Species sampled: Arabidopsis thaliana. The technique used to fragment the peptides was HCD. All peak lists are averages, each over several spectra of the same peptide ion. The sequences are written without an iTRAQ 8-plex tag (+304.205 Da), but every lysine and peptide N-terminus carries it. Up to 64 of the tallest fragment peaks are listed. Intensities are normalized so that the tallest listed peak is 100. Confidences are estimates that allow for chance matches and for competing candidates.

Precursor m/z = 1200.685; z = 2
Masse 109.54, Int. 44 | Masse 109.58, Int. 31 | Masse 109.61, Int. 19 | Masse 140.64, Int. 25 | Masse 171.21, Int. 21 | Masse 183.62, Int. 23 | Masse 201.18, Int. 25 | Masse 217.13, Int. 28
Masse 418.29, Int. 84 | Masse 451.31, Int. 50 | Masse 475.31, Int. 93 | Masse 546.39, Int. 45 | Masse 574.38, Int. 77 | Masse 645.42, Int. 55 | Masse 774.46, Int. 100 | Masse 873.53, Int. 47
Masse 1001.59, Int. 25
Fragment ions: 451.31 [y1+]; 418.29 [b1+]; 475.31 [b2+]; 574.38 [b3+]; 645.42 [b4+]; 774.46 [b5+]; 873.53 [b6+]; 1001.59 [b7+]; 546.39 [a3+]
Sequence: LGVAEVQELPFFDTVK
Probability correct: 99%
Molecular formula: C98[13C]14H178N24[15N]2O31
Bonds covered: 8 of 15
Source protein: Glycine dehydrogenase (decarboxylating) 1, mitochondrial (GLDP1, Q94B78)
Taxon: Arabidopsis thaliana